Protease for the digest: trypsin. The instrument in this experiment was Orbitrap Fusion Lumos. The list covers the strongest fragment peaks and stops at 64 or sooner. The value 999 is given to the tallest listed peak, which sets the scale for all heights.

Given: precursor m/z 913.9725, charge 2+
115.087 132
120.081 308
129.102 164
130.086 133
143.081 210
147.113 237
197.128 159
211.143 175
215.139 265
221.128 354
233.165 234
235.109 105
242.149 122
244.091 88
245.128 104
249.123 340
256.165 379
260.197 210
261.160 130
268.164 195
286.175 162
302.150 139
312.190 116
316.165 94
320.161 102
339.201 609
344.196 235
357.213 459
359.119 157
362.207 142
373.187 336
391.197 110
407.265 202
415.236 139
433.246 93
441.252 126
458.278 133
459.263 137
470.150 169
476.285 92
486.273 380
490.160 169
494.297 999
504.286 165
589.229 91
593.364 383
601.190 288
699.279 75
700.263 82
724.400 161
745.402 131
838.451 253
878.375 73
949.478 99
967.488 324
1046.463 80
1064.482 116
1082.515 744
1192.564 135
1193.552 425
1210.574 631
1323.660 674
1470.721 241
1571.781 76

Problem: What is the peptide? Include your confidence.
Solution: {"AALTFLQDENMVSFIK": "near certain, 99%"}

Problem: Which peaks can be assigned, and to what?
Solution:
494.297 → y4
1082.515 → y9
1323.660 → y11
1210.574 → y10
339.201 → b4-H2O
357.213 → b4
1193.552 → y10-NH3
593.364 → y5
486.273 → b5-H2O
256.165 → b3
221.128 → int TF-CO
249.123 → int TF
967.488 → y8
120.081 → F immonium
215.139 → int LT
838.451 → y7
1470.721 → y12
147.113 → y1
344.196 → int LTF-H2O
233.165 → int FL-CO
143.081 → b2
260.197 → y2
407.265 → y3
268.164 → int ALT-H2O
490.160 → int DENM
504.286 → b5
129.102 → y1-H2O
286.175 → int ALT
724.400 → y6
197.128 → int LT-H2O
359.119 → int DEN
362.207 → int LTF
1192.564 → y10-H2O
130.086 → y1-NH3
115.087 → a2
261.160 → int FL
242.149 → int LQ
235.109 → int SF
949.478 → y8-H2O
433.246 → int ALTF
476.285 → y4-H2O
244.091 → int QD
1571.781 → y13

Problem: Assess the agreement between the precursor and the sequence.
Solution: Calc. m/z 913.9715, error +1.1 ppm.

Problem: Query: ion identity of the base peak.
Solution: The signal at m/z 494.297 is annotated y4: the last 4 residues (SFIK), charge 1+.